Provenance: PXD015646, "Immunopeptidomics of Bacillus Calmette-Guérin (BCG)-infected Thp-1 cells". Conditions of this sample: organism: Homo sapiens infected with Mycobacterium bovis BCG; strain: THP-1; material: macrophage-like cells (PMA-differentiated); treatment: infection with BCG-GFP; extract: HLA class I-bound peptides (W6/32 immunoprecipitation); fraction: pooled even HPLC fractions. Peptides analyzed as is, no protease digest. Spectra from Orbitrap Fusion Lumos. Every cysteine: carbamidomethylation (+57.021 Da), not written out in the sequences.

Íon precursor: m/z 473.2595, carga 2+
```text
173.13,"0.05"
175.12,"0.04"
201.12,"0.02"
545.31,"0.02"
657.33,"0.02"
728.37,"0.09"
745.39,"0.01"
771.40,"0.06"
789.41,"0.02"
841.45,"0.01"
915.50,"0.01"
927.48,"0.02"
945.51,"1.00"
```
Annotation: 945.51 is prec, 728.37 is y6-NH3, 771.40 is b7, 173.13 is a2, 175.12 is y1, 545.31 is y4, 657.33 is y5-NH3, 201.12 is b2, 745.39 is y6, 841.45 is y7-NH3
Shortlist:
* SLAERVDR (90%)
Formula: C38H68N14O14
Calculated monoisotopic mass: 944.5039 Da
Intensity explained: 96%
Cleavages seen: 3 of 7
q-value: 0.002
Observed mass: 944.504 Da
Stretches of unproven order: S1-L2, A3-E4, R5-D7